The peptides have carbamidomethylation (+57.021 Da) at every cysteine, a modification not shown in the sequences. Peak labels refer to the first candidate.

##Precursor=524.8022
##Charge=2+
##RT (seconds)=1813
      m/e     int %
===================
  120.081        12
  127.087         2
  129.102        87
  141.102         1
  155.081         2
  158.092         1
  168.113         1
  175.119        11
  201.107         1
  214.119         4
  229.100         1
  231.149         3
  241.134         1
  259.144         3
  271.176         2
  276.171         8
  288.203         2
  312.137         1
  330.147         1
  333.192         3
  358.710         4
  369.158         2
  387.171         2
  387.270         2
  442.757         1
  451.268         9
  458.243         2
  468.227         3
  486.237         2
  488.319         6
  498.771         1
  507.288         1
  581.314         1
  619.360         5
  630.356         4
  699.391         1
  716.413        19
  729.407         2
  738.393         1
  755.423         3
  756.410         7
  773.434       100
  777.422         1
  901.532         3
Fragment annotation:
  120.081 Imm-F
  127.087 int GP-CO
  155.081 int GP
  158.092 y1-NH3
  175.119 y1
  201.107 int PM-CO
  229.100 int PM
  259.144 b2-NH3
  271.176 y2-NH3
  276.171 b2
  288.203 y2
  312.137 int PMT-H2O
  330.147 int PMT
  333.192 b3
  358.710 y6++
  387.171 int GPMT
  387.270 y3
  442.757 y8-NH3++
  451.268 y8++
  488.319 y4
  619.360 y5
  699.391 y6-NH3
  716.413 y6
  755.423 y7-H2O
  756.410 y7-NH3
  773.434 y7
  901.532 y8
Proposed sequence: FKGPMTVLR (0.99)
PTMs: none
Cleavages seen: 8 of 8
Precursor neutral mass: 1047.590 Da
Stretches of unproven order: none

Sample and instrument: The technique used to fragment the peptides was HCD. No biological sample was used; the peptides were synthesised.